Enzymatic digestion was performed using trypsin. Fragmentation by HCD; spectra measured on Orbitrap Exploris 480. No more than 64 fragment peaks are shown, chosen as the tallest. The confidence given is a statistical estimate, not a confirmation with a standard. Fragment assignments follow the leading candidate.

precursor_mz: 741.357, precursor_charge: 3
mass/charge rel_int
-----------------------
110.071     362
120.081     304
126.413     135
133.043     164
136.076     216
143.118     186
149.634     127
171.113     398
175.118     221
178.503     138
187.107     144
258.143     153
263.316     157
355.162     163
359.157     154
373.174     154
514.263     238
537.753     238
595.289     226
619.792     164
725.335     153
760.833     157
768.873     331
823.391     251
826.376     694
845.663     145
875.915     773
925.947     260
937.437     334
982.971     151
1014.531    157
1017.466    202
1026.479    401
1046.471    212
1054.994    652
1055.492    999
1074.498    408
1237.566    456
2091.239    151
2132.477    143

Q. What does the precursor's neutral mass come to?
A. M = (m/z − 1.00728) × 3 = 2221.049 Da.

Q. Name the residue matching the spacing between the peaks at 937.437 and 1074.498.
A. With a residue mass of 137.059, histidine (H) matches the gap of 137.061.

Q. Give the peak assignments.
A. 175.118 y(1), 595.289 y(5), 823.391 y(7), 937.437 y(8), 1074.498 y(9), 537.753 y(9)^2+, 1237.566 y(10), 768.873 y(12)^2+, 826.376 y(13)^2+, 875.915 y(14)^2+, 982.971 y(16)^2+, 1026.479 y(17)^2+, 1054.994 y(18)^2+, 171.113 b(2), 258.143 b(3), 373.174 b(4), 1017.466 y(17)-H2O^2+, 1046.471 y(18)-NH3^2+, 355.162 b(4)-H2O, 143.118 a(2), 359.157 int GSDV, 110.071 Imm-H, 120.081 Imm-F, 136.076 Imm-Y, 1055.492 y(18)^2+ 13C

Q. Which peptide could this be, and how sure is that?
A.
1. IGSDVVDWLYHNVEGFTDR, high, 99%

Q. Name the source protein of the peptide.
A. Segment polarity protein dishevelled homolog DVL-3 (Dvl3, Q61062), residues 443 to 461.